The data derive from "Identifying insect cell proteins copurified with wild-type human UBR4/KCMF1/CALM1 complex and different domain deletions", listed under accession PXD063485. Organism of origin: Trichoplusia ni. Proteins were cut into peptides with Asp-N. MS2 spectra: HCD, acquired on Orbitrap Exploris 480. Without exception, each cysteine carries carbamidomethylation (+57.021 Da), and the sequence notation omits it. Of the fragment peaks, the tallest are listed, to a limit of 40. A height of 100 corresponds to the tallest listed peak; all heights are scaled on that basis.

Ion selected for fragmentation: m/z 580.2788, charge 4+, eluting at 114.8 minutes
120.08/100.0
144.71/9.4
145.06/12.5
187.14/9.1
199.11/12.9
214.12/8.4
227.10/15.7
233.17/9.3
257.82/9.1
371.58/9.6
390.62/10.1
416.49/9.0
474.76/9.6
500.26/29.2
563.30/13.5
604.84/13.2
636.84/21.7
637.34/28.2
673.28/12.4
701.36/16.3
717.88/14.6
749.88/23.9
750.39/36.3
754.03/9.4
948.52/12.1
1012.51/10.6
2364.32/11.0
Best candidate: DGNGTIDFPEFLTMMARKM[Oxidation]K
Estimated confidence: very weak
Alternatives: DGNGTIDFPEFLTMM[Oxidation]ARKMK (very weak); DGNGTIDFPEFLTM[Oxidation]MARKMK (very weak)
Too few site-determining ions to place the modification firmly.
Taxon: Trichoplusia ni
Observed mass: 2317.086 Da
Interpreted peaks for the leading candidate:
120.08  imm F
750.39  y12^2 isotope
500.26  y12^3
637.34  y10^2 isotope
749.88  y12^2
636.84  y10^2
701.36  y11^2
227.10  internal PE
717.88  y12-64^2
563.30  y9^2
604.84  y10-64^2
199.11  internal PE-28
145.06  a2
673.28  b7
948.52  y8-64
1012.51  y8